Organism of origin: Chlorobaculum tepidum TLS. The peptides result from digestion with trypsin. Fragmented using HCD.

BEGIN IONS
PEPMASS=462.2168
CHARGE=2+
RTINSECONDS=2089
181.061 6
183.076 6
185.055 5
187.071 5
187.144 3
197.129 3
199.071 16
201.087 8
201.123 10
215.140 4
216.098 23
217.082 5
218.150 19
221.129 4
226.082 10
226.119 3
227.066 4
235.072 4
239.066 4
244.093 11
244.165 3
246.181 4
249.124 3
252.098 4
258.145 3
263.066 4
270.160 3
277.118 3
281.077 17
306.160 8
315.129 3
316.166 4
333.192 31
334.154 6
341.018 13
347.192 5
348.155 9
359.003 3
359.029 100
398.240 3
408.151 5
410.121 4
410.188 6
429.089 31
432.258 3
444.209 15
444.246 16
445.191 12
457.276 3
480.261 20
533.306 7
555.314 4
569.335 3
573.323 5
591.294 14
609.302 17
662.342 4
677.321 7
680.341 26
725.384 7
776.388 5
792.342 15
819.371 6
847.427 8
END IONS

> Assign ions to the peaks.
ion	m/z
a2	216.10
b2-H2O	226.08
b2-NH3	227.07
b2	244.09
b3	315.13
y2-NH3	316.17
y2	333.19
int AEF	348.16
y3	480.26
y4-H2O	591.29
y4	609.30
y5	680.34

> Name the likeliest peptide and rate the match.
NEAEFWK [high]

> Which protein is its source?
Lipoprotein (CT1178, Q8KD76), residues 265 to 271.

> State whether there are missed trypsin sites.
No missed sites.